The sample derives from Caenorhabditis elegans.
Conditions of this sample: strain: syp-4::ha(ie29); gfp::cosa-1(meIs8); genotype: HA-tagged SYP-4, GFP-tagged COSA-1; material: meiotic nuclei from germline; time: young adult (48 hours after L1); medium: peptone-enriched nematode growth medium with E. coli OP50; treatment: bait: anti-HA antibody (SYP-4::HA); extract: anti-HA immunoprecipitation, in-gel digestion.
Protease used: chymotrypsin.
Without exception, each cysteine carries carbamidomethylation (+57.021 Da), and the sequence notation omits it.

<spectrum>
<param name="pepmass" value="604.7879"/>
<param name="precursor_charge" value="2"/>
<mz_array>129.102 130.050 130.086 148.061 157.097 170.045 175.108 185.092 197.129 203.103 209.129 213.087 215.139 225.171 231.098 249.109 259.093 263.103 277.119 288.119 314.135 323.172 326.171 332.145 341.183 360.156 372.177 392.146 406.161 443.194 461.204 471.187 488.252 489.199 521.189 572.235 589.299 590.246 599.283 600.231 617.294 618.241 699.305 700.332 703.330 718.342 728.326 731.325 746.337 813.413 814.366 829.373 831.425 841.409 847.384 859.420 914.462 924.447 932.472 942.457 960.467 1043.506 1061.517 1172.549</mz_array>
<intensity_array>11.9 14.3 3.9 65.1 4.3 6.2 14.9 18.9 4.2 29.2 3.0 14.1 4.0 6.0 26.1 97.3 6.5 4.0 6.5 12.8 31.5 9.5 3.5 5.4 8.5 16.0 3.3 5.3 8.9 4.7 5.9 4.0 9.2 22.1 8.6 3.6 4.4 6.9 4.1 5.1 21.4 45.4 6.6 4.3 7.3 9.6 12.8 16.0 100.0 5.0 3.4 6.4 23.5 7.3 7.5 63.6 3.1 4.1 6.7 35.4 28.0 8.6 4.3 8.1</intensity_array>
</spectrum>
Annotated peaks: {"y1-H2O": 130.050, "y1": 148.061, "internal-TT-CO": 175.108, "internal-PD-CO": 185.092, "internal-IT-H2O": 197.129, "internal-TT": 203.103, "b2-NH3": 209.129, "internal-PD": 213.087, "internal-IT": 215.139, "y2-H2O": 231.098, "y2": 249.109, "internal-EE": 259.093, "internal-DF": 263.103, "internal-FE": 277.119, "b3-H2O": 323.172, "y3-H2O": 332.145, "b3": 341.183, "internal-PDF": 360.156, "internal-EEI": 372.177, "internal-DFE": 392.146, "internal-FEE": 406.161, "b4": 488.252, "internal-PDFE": 489.199, "internal-DFEE": 521.189, "a5": 589.299, "b5-H2O": 599.283, "b5": 617.294, "internal-PDFEE": 618.241, "a6": 718.342, "b6-H2O": 728.326, "internal-PDFEEI": 731.325, "b6": 746.337, "a7": 831.425, "b7-H2O": 841.409, "b7": 859.420, "a8": 932.472, "b8-H2O": 942.457, "b8": 960.467, "b9-H2O": 1043.506, "b9": 1061.517}
Sequence: KPDFEEITTE
Est. probability: 0.99
Modifications: none
Molecular formula: C53H81N11O21
Error: +0.3 ppm
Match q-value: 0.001
Organism: Caenorhabditis elegans
Neutral mass: 1207.561 Da
Residues the ladder does not order: K1-D3